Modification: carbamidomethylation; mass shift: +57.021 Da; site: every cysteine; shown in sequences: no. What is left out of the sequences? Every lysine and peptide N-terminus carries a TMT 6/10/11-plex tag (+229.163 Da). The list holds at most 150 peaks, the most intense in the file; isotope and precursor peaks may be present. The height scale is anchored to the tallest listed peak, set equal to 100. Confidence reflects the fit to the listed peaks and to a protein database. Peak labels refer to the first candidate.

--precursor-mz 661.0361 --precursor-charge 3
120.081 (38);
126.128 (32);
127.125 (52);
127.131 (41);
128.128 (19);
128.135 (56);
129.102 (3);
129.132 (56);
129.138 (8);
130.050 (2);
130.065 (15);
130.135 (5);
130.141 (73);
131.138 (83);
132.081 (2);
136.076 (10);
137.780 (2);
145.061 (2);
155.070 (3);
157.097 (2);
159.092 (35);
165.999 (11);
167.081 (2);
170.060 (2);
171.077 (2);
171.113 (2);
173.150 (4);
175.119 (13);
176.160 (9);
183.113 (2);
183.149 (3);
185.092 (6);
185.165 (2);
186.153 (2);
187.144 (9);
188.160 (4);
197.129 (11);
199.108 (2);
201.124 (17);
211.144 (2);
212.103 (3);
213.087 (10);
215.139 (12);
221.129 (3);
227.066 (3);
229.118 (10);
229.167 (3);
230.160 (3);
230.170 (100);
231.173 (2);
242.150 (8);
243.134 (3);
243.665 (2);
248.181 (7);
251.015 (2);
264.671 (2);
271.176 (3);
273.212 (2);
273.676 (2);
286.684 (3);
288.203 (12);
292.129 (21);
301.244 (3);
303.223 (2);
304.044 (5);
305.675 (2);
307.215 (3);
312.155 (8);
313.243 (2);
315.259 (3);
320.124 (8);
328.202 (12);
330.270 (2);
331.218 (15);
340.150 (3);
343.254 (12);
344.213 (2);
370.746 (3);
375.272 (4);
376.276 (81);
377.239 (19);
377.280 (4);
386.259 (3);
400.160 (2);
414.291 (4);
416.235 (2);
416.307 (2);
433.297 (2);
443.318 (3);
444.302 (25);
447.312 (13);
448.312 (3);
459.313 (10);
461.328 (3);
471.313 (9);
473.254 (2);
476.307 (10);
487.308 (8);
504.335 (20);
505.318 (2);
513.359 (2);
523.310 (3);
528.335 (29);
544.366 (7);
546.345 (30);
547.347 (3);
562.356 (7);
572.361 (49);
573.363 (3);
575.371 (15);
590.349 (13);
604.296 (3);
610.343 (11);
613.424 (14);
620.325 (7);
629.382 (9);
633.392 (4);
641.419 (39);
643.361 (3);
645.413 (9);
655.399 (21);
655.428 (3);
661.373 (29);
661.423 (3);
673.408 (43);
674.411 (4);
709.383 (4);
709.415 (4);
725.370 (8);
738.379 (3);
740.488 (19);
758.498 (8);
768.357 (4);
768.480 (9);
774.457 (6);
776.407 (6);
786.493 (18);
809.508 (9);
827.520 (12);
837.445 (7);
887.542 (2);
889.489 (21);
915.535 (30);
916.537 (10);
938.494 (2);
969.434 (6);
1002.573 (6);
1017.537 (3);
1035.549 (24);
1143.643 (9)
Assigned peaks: {"376.276": "y1 +K", "523.310": "y2 +M(+15.99)", "610.343": "y3 +S", "305.675": "y3++", "725.370": "y4 +D", "331.218": "b1 +T", "444.302": "b2 +L", "572.361": "b3 +Q", "673.408": "b4 +T", "786.493": "b5 +L", "915.535": "b6 +E", "1143.643": "b8 +ID", "459.313": "y2-CH4SO", "546.345": "y3-CH4SO", "273.676": "y3-CH4SO++", "661.373": "y4-CH4SO", "774.457": "y5-CH4SO", "889.489": "y6-CH4SO", "1002.573": "y7-CH4SO", "655.399": "b4-H2O", "768.480": "b5-H2O", "303.223": "a1", "416.307": "a2", "544.366": "a3", "645.413": "a4", "758.498": "a5", "887.542": "a6", "230.170": "intact tag", "126.128": "reporter", "127.125": "reporter", "127.131": "reporter", "128.128": "reporter", "128.135": "reporter", "129.132": "reporter", "129.138": "reporter", "130.135": "reporter", "130.141": "reporter", "131.138": "reporter", "231.173": "intact tag isotope", "377.280": "y1 isotope", "547.347": "y3-CH4SO isotope", "573.363": "b3 isotope", "674.411": "b4 isotope", "916.537": "b6 isotope"}
Rank 1: TLQTLEIDLDSM(+15.99)K (confidence 0.99)
Elemental formula: C80[13C]8H151N17[15N]2O29S
Bonds covered: 11 of 12
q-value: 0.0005
Protein's organism: Mus musculus

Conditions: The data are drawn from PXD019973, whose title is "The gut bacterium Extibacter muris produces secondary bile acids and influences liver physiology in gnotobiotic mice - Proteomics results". Sample origin: Mus musculus. Protease for the digest: trypsin. These spectra were measured on Q Exactive HF.